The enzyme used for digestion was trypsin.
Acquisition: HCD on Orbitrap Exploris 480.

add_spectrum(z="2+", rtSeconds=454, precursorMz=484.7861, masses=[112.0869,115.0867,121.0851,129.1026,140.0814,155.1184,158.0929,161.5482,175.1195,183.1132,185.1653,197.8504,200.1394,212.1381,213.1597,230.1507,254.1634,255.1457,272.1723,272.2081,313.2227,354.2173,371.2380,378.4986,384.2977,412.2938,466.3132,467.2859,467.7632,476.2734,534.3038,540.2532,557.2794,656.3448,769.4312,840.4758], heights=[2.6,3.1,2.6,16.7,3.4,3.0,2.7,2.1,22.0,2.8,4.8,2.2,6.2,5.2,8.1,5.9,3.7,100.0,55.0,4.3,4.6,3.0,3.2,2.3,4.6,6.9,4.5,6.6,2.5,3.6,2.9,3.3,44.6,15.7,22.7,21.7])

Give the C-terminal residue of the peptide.
Arginine [R].

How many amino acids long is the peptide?
9 residues.

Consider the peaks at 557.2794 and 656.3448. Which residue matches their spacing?
The spacing of 99.0654 matches valine (V), whose residue mass is 99.0684.

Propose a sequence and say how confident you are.
KAIVPNNGR
Confidence: 99%

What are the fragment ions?
m/z 112.0869: R-NH3 immonium
m/z 158.0929: y1-NH3+
m/z 175.1195: y1+
m/z 183.1132: b2-NH3+
m/z 200.1394: b2+
m/z 313.2227: b3+
m/z 384.2977: a4+
m/z 412.2938: b4+
m/z 476.2734: p-NH3++
m/z 540.2532: y5-NH3+
m/z 557.2794: y5+
m/z 656.3448: y6+
m/z 769.4312: y7+
m/z 840.4758: y8+

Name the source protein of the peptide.
Uncharacterized protein (MMP0991, Q6LYK0, Methanococcus maripaludis), residues 118 to 126.

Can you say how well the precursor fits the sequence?
Calc. m/z 484.7854, error +1.4 ppm.

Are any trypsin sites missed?
Missed cleavage count: 1; located after K1.